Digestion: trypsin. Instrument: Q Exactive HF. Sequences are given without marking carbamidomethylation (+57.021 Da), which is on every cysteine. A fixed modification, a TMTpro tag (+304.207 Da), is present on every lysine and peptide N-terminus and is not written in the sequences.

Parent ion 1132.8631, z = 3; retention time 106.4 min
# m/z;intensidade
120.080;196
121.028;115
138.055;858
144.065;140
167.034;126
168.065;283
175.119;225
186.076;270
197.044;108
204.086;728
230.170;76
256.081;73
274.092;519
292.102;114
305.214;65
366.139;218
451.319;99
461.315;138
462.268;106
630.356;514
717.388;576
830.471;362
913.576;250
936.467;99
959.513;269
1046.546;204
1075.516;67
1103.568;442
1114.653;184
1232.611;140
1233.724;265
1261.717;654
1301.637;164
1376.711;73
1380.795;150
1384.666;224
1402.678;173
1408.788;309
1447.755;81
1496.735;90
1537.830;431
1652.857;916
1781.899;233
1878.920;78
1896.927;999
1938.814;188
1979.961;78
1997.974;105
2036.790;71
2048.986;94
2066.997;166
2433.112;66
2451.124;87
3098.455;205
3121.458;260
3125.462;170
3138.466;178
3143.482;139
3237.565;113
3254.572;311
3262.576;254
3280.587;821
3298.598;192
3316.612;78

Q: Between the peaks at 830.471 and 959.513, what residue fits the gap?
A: The match is glutamate (E): gap 129.042, residue mass 129.043.

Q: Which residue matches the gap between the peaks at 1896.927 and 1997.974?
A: Peak-to-peak difference 101.047; matches threonine (T), residue mass 101.048.

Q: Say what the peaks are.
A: 175.119: y1, 462.268: y4, 630.356: y6, 717.388: y7, 830.471: y8, 959.513: y9, 1046.546: y10, 1103.568: y11, 1232.611: y12, 461.315: b1, 913.576: b5, 1114.653: b8, 1261.717: b9, 1408.788: b10, 1537.830: b11, 1652.857: b12, 1781.899: b13, 1896.927: b14, 1997.974: b15, 1301.637: y13-H3PO4, 1402.678: y14-H3PO4, 1878.920: b14-H2O, 1979.961: b15-H2O, 2066.997: b16-H3PO4, 1233.724: a9, 1380.795: a10, 120.080: imm F, 305.214: intact tag

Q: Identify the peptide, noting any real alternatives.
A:
1. RPLLEGSGFFEDEDTS(ph)EGSELSPASSLR	99%

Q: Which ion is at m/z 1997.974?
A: At m/z 1997.974: b15, corresponding to the first 15 residues (RPLLEGSGFFEDEDT), charge 1+.

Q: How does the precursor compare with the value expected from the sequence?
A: That is an error of -1.7 ppm, since the calculated m/z is 1132.8650.

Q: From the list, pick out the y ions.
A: y1, y4, y6, y7, y8, y9, y10, y11 and y12.

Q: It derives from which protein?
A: Pecanex-like protein (Pcnx3, D3ZSQ1), residues 410 to 437 (other genes whose proteins hold it: 1).